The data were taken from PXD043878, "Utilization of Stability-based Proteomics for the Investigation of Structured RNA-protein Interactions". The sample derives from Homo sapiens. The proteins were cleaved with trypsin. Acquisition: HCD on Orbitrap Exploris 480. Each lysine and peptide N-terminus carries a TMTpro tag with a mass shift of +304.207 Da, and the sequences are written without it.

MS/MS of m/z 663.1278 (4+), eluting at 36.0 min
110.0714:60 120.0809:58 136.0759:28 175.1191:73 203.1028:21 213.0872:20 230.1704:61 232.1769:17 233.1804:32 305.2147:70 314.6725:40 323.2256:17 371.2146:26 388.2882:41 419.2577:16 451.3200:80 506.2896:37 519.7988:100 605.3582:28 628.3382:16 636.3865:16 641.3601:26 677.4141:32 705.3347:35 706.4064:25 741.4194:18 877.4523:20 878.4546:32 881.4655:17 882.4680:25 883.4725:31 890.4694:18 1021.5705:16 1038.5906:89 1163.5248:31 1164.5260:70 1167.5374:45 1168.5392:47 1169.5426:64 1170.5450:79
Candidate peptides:
- VRYSLDPENPTKSCK [0.90]
Formula: C98[13C]21H196N24[15N]6O34S
Theoretical neutral mass: 2648.4778 Da
Share of listed intensity explained: 27%
Protein match: Large ribosomal subunit protein uL22 (RPL17, P18621)
Location: 2-16
Taxon: Homo sapiens
Precursor neutral mass: 2648.482 Da
Peak annotations: 451.3200 -> y1, 641.3601 -> y3, 636.3865 -> y6++, 1038.5906 -> b6, 519.7988 -> b6++, 1021.5705 -> b6-NH3, 136.0759 -> Imm-Y, 305.2147 -> whole tag